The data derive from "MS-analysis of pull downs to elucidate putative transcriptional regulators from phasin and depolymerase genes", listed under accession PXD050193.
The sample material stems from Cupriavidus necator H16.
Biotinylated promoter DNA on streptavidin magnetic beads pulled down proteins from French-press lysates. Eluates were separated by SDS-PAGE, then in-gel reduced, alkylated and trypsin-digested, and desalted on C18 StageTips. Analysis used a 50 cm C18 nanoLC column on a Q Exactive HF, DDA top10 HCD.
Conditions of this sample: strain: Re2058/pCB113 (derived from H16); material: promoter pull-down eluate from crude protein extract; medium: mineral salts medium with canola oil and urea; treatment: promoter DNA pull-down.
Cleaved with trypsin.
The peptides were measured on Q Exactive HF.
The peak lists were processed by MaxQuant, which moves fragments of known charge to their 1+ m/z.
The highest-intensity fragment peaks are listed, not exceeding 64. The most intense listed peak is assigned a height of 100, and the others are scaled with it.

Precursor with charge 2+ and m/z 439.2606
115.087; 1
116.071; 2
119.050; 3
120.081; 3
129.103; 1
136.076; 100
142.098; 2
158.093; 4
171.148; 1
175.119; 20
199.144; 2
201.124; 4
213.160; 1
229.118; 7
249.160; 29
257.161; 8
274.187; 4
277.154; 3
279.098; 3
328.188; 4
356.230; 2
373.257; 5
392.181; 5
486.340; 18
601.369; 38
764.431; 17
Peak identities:
ion	m/z
y1 +R	175.119
y2 +V	274.187
y3 +V	373.257
y4 +L	486.340
y5 +D	601.369
y6 +Y	764.431
b2 +LY	277.154
b3 +D	392.181
y1-NH3	158.093
y2-NH3	257.161
y3-NH3	356.230
a2	249.160
internal VV-CO	171.148
internal VV	199.144
internal DL-CO	201.124
internal LV	213.160
internal DL	229.118
internal YD	279.098
internal DLV	328.188
Y immonium	136.076
Candidates, best first:
  LYDLVVR | 0.99
Chemical formula: C41H68N10O11 | Calculated mass: 876.5069 Da | Error: -0.3 ppm | Share of listed intensity explained: 95% | Bond coverage: 6 of 6 | Protein's organism: Cupriavidus necator | Order not fixed by the main ion series: none